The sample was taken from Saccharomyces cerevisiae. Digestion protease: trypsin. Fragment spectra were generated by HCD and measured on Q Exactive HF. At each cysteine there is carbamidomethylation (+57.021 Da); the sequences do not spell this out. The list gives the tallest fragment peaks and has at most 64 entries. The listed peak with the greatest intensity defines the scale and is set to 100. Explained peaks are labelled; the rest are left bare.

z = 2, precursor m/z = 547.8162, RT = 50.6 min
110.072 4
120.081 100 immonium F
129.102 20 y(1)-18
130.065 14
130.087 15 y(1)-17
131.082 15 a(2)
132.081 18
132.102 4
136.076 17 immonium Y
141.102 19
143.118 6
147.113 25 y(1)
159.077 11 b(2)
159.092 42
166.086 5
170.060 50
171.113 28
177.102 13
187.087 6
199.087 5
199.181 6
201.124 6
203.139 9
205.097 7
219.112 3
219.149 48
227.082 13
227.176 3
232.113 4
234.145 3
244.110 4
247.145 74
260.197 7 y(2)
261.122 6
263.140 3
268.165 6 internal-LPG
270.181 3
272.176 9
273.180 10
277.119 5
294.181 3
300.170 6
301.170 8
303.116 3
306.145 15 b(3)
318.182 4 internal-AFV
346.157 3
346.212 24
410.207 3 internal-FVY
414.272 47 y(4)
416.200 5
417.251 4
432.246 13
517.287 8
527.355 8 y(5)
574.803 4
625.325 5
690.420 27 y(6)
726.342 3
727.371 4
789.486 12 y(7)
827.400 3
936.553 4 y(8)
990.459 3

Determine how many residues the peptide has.
Length: 10 residues.

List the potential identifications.
SAFVYLPGLK
How sure: very strong, 99%
Other candidates: none found

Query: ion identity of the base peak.
m/z 120.081: immonium F, the immonium ion of phenylalanine.

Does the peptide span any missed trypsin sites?
None present.